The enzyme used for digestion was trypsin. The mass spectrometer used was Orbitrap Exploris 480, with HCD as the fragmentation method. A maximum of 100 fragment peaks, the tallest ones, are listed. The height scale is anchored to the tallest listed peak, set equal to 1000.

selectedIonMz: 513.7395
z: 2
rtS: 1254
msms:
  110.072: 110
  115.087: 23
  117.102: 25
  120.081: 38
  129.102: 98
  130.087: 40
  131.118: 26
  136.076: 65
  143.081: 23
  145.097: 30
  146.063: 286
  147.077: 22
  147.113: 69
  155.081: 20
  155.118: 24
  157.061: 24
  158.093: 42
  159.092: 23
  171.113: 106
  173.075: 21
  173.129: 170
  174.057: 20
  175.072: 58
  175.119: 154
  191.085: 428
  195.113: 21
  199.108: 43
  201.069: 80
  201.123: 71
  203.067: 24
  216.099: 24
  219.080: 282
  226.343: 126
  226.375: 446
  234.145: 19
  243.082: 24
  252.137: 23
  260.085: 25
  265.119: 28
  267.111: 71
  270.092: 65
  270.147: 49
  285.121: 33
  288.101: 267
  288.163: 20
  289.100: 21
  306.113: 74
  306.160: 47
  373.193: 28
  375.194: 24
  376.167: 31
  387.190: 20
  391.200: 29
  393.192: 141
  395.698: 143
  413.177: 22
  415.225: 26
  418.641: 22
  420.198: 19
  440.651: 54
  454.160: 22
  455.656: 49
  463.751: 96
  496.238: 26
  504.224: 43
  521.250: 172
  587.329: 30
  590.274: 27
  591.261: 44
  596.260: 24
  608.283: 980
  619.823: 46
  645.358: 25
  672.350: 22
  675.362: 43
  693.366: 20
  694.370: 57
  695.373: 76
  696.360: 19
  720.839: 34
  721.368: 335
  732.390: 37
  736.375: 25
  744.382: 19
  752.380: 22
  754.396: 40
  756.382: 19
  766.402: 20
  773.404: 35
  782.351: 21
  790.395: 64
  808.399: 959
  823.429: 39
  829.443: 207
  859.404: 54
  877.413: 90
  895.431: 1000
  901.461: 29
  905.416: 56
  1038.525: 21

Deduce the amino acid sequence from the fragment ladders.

The precursor at m/z 513.7395 with charge 2+ has a neutral mass of 1025.464 Da.

In the y series, reading runs from the C-terminus and begins at water plus a proton (19.018):
y1 175.119: +156.101 = R
y2 306.160: +131.041 = M
y3 393.192: +87.032 = S
y4 521.250: +128.058 = Q
y5 608.283: +87.033 = S
y6 721.368: +113.085 = L/I
y7 808.399: +87.031 = S
y8 895.431: +87.032 = S
Gap between the last y ion and the whole peptide (MH+): 131.04 = M

b ladder from the N-terminus, baseline proton = 1.007:
b2 219.080: +218.073 = possibly A + M(+15.99), or M + S (order not shown)
b3 306.113: +87.033 = S

The peptide that matches is MSSLSQSMR, with a calculated mass of 1025.463 Da. The steps do not tell L from I, so the letters chosen there are not shown by the ladders.

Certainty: 99%
Identified fragments: 175.119 [y1] | 306.160 [y2] | 393.192 [y3] | 521.250 [y4] | 608.283 [y5] | 721.368 [y6] | 808.399 [y7] | 895.431 [y8] | 219.080 [b2] | 306.113 [b3] | 158.093 [y1-17] | 376.167 [y3-17] | 504.224 [y4-17] | 590.274 [y5-18] | 591.261 [y5-17] | 790.395 [y7-18] | 395.698 [y7-18^2] | 877.413 [y8-18] | 201.069 [b2-18] | 288.101 [b3-18] | 191.085 [a2] | 147.077 [SS-28 internal] | 157.061 [SS-18 internal] | 173.129 [SL-28 internal] | 175.072 [SS internal] | 201.123 [SL internal] | 216.099 [SQ internal]